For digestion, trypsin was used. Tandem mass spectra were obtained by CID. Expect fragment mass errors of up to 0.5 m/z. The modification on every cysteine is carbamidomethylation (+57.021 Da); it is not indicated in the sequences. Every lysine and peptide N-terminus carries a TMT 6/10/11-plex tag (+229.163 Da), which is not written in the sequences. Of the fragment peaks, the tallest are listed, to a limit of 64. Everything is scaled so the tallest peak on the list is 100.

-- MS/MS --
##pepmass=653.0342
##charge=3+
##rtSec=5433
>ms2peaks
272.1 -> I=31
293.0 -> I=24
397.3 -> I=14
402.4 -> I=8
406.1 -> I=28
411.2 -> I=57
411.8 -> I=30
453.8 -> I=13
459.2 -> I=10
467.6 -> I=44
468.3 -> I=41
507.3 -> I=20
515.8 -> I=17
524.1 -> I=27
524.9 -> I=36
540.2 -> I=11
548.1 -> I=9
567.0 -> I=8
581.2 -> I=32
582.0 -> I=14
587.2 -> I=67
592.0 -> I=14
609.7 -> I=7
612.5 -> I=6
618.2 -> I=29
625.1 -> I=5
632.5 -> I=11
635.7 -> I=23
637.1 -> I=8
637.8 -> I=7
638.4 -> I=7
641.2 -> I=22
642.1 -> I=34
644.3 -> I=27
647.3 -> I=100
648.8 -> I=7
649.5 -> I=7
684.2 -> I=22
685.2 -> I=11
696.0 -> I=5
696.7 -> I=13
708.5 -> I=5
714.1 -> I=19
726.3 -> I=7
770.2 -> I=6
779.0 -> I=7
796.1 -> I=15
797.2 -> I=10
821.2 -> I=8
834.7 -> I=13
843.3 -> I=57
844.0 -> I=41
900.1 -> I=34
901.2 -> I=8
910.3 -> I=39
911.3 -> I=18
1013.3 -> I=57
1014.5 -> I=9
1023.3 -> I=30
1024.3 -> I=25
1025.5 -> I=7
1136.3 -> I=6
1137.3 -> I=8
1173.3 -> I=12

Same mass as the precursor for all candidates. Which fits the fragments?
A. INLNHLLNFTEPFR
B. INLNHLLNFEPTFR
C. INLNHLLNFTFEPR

INLNHLLNFTFEPR, labeled C.

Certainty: almost certain
Peak labels:
m/z 272.1: y2
m/z 548.1: y4
m/z 796.1: y6
m/z 910.3: y7
m/z 1023.3: y8
m/z 1136.3: y9
m/z 637.1: y10²⁺
m/z 684.2: b4
m/z 821.2: b5
m/z 411.2: b5²⁺
m/z 467.6: b6²⁺
m/z 524.1: b7²⁺
m/z 581.2: b8²⁺
m/z 843.3: b12²⁺
m/z 685.2: b4 isotope
m/z 797.2: y6 isotope
m/z 911.3: y7 isotope
m/z 1024.3: y8 isotope